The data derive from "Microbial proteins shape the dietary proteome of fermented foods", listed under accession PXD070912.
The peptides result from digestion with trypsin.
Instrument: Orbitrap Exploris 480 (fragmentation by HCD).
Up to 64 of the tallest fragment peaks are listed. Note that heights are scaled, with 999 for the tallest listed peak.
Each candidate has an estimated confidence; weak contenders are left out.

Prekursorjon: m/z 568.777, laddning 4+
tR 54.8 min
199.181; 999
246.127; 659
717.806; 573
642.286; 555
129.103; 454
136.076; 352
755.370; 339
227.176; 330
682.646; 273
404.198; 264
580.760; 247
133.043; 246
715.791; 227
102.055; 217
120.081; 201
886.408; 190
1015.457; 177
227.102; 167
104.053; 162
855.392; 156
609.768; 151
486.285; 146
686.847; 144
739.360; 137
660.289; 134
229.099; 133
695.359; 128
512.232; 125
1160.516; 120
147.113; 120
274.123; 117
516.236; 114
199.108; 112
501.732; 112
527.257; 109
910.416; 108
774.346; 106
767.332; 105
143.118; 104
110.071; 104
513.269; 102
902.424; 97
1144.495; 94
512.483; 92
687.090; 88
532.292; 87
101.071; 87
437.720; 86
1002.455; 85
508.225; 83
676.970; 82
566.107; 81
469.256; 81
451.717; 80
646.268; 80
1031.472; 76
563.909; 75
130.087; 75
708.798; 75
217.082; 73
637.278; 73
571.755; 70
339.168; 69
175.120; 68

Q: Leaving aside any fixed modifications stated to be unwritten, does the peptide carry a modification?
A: Yes, report deamidation on N15.

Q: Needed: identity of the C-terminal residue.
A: It is lysine (K).

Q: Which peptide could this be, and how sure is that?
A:
1. LLPEKGTPEYEEMIN(deam)NHEK 95%

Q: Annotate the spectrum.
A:
Imm-E	102.055
Imm-M	104.053
Imm-H	110.071
y1-18	129.103
y1-17	130.087
Imm-Y	136.076
y1	147.113
a2	199.181
b2	227.176
y8^2	508.225
y17^4	512.232
y17^4 iso1	512.483
internal PEKGT	513.269
y4	527.257
y5	642.286
y17^3	682.646
y6	755.370
y12^2	767.332
y7	886.408
y15^2	910.416
y8	1015.457
y9	1144.495